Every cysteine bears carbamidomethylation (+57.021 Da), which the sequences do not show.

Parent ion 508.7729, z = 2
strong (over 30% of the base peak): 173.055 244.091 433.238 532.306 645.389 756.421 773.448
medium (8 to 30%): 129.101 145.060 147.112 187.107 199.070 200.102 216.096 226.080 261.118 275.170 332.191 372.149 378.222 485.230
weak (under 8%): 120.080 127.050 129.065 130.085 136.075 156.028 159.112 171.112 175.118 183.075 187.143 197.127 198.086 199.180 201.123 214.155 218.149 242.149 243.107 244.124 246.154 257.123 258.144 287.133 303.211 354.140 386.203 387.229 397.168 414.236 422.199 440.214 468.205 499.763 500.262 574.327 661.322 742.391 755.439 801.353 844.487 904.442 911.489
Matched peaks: 645.389 = y7+; 532.306 = y6+; 173.055 = b2+; 433.238 = y5+; 244.091 = b3+; 773.448 = y8+; 756.421 = y8-NH3+; 378.222 = y8-H2O++; 332.191 = y4+; 372.149 = b4+; 129.101 = y1-H2O+; 200.102 = int. AQ; 147.112 = y1+; 216.096 = a3+; 145.060 = a2+; 226.080 = b3-H2O+; 275.170 = y3+; 485.230 = b5+; 129.065 = int. GA; 257.123 = int. GAQ; 218.149 = y2+; 130.085 = y1-NH3+; 287.133 = int. TGGA; 354.140 = b4-H2O+; 755.439 = y8-H2O+; 387.229 = y8++; 844.487 = y9+; 468.205 = b5-NH3+; 214.155 = int. QL-CO; 499.763 = precursor-H2O++; 201.123 = y2-NH3+; 258.144 = y3-NH3+; 242.149 = int. QL; 414.236 = y9-NH3++
Plausible peptides:
#1 DGAQLVTGGAK | firm, 99%
Modifications: none | Molecular formula: C42H73N13O16 | Precursor mass error: +1.4 ppm | Bonds covered: 9 of 10 | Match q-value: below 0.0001 | Protein: Aldehyde dehydrogenase domain-containing protein (alh-1, Q20780) | Residues: 373-383 | Species: Caenorhabditis elegans

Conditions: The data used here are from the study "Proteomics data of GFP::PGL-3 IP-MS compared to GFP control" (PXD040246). In terms of species, the sample is from Caenorhabditis elegans. The sample: material: embryos; treatment: heat stress (26 °C); extract: GFP-Trap immunoprecipitation. Protein cleavage by trypsin. Acquired on Orbitrap Exploris 480 with HCD.